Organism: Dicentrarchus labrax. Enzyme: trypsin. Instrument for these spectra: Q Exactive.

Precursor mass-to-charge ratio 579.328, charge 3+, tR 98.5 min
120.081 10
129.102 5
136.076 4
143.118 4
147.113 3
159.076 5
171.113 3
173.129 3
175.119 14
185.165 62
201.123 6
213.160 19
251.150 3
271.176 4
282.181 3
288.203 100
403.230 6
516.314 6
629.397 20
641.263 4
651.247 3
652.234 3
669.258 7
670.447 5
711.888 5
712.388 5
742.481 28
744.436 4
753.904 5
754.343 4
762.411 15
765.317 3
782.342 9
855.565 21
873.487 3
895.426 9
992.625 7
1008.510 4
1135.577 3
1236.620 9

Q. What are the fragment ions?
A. 175.119 = y1+ +R; 288.203 = y2+ +L; 403.230 = y3+ +D; 516.314 = y4+ +L; 629.397 = y5+ +L; 742.481 = y6+ +I; 855.565 = y7+ +L; 992.625 = y8+ +H; 711.888 = y13++; 762.411 = y14++ +T; 213.160 = b2+ +IV; 271.176 = y2-NH3+; 753.904 = y14-NH3++; 185.165 = a2+; 159.076 = internal TG; 173.129 = internal VT-CO; 201.123 = internal VT; 251.150 = internal HL; 712.388 = y13++ iso1

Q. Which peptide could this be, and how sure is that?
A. IVTGGSDNHLILLDLR, 0.99

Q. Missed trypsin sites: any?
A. No missed cleavages.